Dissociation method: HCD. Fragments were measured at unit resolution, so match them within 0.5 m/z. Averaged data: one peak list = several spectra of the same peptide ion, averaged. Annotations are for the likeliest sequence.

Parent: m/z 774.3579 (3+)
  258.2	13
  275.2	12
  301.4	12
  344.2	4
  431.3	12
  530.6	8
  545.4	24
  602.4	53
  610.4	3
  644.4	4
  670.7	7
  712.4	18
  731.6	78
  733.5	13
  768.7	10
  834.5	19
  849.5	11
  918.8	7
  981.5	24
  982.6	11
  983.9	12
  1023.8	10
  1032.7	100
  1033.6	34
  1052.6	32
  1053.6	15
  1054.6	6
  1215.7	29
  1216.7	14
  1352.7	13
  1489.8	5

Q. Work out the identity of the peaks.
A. [(602.4, "y5"), (733.5, "y6 +M"), (834.5, "y7 +T"), (981.5, "y8 +F"), (1052.6, "y9 +A"), (1215.7, "y10 +Y"), (1352.7, "y11 +H"), (1489.8, "y12 +H"), (983.9, "y16(2+)"), (1032.7, "y17(2+) +P"), (731.6, "y18(3+) +K"), (258.2, "b2 +EK"), (670.7, "b11(2+)"), (530.6, "b13(3+) +FT"), (431.3, "y3-NH3"), (1023.8, "y17-H2O(2+)"), (768.7, "precursor-H2O(3+)"), (982.6, "y8 iso1"), (1053.6, "y9 iso1"), (1216.7, "y10 iso1")]

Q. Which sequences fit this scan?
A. EKPGQYEHHYAFTMPGLC[Carbamidomethyl]R (firm, 99%)

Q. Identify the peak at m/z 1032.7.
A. What appears at m/z 1032.7 is y17(2+), namely the last 17 residues (PGQYEHHYAFTMPGLCR), charge 2+.

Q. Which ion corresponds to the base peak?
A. m/z 1032.7 = y17(2+); the last 17 residues (PGQYEHHYAFTMPGLCR), charge 2+.

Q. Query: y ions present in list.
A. y5, y6, y7, y8, y9, y10, y11, y12, y16, y17 and y18.